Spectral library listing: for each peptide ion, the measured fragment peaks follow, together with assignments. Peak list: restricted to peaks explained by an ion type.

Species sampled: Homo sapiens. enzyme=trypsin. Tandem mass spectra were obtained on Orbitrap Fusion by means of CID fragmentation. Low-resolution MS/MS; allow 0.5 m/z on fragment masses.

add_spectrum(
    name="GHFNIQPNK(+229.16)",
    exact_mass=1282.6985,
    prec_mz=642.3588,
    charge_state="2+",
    peakList=[
    (342.04,11.4,"b3"),
    (456.11,5.6,"b4"),
    (541.24,6.3,"a5"),
    (545.26,11.0,"y7 2+"),
    (569.19,40.8,"b5"),
    (587.27,100.0,"y3"),
    (588.40,9.4,"y3 isotope"),
    (633.19,15.1,"precursor-H2O 2+"),
    (697.23,60.9,"b6"),
    (715.28,37.3,"y4"),
    (828.38,11.0,"y5"),
    (942.51,15.3,"y6"),
    (1089.46,17.3,"y7")
]
)
Estimated confidence: secure, 99%

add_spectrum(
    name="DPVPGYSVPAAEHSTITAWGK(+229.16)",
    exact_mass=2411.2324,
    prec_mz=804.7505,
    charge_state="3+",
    peakList=[
    (312.14,5.6,"b3"),
    (376.24,2.4,"y1"),
    (433.25,9.0,"y2"),
    (619.32,9.3,"y3"),
    (620.35,1.7,"y3 isotope"),
    (629.22,2.2,"b6"),
    (690.36,3.0,"y4"),
    (701.09,60.4,"y18 3+"),
    (734.07,9.2,"y19 3+"),
    (790.44,2.4,"y13-H2O 2+"),
    (791.48,4.5,"y5"),
    (849.03,2.3,"y14 2+"),
    (862.12,2.2,"b17 2+"),
    (892.52,7.8,"y15 2+"),
    (897.60,6.5,"b18 2+"),
    (974.21,2.7,"y16 2+"),
    (990.54,5.8,"b19 2+"),
    (1002.69,2.6,"y17 2+"),
    (1051.20,100.0,"y18 2+")
]
)
Estimated confidence: secure, 99%

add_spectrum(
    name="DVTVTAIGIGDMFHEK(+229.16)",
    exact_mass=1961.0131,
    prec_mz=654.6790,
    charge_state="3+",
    peakList=[
    (298.14,6.2,"b3-H2O"),
    (376.19,19.5,"y1"),
    (518.52,32.1,"y6 2+"),
    (546.94,40.0,"y7 2+"),
    (569.25,8.0,"b6-H2O"),
    (587.18,10.0,"b6 or b12 2+"),
    (603.44,15.1,"y8 2+"),
    (632.01,100.0,"y9 2+"),
    (649.00,44.5,"precursor-H2O 3+"),
    (682.36,8.3,"b7-H2O"),
    (688.55,46.7,"y10 2+"),
    (700.34,21.2,"b7"),
    (701.45,11.7,"b7 isotope"),
    (723.68,8.5,"y11 2+"),
    (757.21,12.9,"b8"),
    (758.18,7.8,"b8 isotope"),
    (824.42,20.0,"y13 2+"),
    (870.41,10.1,"b9"),
    (874.74,37.5,"y14 2+"),
    (927.44,10.7,"b10"),
    (928.43,6.5,"b10 isotope")
]
)
Estimated confidence: secure, 99%